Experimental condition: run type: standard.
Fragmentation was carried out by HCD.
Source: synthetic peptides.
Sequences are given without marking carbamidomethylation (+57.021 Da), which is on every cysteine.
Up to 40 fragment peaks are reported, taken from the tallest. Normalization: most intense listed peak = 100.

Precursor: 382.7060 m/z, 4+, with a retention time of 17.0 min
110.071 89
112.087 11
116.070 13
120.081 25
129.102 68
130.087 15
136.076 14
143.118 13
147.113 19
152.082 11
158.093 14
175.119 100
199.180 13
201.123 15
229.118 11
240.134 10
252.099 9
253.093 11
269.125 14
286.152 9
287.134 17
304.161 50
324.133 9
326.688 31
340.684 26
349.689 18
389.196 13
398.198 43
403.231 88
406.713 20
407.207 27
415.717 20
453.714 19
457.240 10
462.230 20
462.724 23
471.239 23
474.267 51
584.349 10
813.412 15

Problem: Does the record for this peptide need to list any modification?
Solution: No reportable modification.

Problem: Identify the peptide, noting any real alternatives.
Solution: EKRFHDQIAVER
Estimated confidence: firm

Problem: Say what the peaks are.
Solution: y1 at 175.12, y2 at 304.16, y3 at 403.23, y4 at 474.27, y7^2+ at 415.72, b5^2+ at 349.69, b6 at 813.41, b6^2+ at 407.21, b7^2+ at 471.24, y1-NH3 at 158.09, y2-H2O at 286.15, y2-NH3 at 287.13, y4-NH3 at 457.24, y7-H2O^2+ at 406.71, b2-H2O at 240.13, b5-H2O^2+ at 340.68, b6-H2O^2+ at 398.20, b7-H2O^2+ at 462.23, b7-NH3^2+ at 462.72, internal-VE-CO at 201.12, internal-VE at 229.12, internal-HD at 253.09, immonium H at 110.07, immonium R-NH3 at 112.09, immonium F at 120.08

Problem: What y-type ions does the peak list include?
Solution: y1, y2, y3, y4 and y7.

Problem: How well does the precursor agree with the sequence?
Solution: The theoretical m/z is 382.7061, which gives an error of -0.3 ppm.